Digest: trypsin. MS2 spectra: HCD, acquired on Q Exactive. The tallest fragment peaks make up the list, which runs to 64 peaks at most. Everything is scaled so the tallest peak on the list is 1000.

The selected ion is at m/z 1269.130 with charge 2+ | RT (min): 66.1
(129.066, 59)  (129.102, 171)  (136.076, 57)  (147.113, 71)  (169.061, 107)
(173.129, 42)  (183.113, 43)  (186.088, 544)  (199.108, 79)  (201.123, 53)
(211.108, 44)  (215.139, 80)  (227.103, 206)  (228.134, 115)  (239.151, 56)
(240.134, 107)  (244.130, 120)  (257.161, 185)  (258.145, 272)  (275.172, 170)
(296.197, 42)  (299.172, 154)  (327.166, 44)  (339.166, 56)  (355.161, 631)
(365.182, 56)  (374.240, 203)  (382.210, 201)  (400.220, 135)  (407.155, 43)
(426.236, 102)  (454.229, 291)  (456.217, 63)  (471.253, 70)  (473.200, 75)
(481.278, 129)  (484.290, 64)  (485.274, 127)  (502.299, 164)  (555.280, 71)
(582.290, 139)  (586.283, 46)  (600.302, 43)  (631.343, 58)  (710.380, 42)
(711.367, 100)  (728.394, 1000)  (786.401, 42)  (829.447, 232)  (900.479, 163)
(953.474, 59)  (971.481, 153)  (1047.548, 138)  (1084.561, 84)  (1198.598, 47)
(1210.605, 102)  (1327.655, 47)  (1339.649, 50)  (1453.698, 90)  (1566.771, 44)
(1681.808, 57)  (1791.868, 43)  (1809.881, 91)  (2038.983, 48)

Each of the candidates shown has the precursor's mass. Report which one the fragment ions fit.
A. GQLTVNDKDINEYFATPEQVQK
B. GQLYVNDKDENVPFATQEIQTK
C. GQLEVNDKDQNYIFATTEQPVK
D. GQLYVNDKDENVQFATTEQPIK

Answer: A

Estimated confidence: confident
Labelled peaks:
147.113  y1
275.172  y2
374.240  y3
502.299  y4
631.343  y5
728.394  y6
829.447  y7
900.479  y8
1047.548  y9
1210.605  y10
1339.649  y11
1453.698  y12
1566.771  y13
1681.808  y14
2038.983  y17
186.088  b2
299.172  b3
400.220  b4
971.481  b9
1084.561  b10
1198.598  b11
1327.655  b12
1809.881  b16
129.102  y1-H2O
257.161  y2-H2O
258.145  y2-NH3
484.290  y4-H2O
485.274  y4-NH3
710.380  y6-H2O
711.367  y6-NH3
169.061  b2-NH3
382.210  b4-H2O
481.278  b5-H2O
953.474  b9-H2O
1791.868  b16-H2O
173.129  int TV-CO
183.113  int TV-H2O
199.108  int TP
201.123  int TV
215.139  int LT
227.103  int PE
228.134  int IN
244.130  int DK
355.161  int PEQ
407.155  int NEY
454.229  int PEQV
471.253  int KDIN
473.200  int NDKD
582.290  int PEQVQ
136.076  imm. Y